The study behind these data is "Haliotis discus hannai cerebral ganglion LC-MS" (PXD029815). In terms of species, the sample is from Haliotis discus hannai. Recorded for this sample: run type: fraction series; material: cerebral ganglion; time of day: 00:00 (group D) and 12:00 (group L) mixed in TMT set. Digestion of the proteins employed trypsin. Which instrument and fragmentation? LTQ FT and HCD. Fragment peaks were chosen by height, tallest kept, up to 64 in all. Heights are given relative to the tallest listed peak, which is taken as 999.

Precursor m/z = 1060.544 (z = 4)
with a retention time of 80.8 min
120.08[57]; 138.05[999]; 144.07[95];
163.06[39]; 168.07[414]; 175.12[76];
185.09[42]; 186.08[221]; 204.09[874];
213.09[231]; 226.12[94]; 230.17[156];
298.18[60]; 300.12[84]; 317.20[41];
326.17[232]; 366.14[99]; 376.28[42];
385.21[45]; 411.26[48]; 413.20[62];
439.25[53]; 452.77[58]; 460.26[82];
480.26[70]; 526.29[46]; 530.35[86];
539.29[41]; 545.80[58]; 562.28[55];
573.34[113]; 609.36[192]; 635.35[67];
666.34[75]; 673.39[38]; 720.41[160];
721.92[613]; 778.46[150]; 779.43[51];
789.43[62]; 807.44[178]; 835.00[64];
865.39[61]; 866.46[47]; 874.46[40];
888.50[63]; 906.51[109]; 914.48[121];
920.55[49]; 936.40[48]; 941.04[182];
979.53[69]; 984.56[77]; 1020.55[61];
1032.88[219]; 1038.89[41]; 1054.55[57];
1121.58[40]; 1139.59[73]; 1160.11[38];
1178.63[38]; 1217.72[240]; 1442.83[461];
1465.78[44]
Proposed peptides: unknown
Measured neutral mass: 4238.147 Da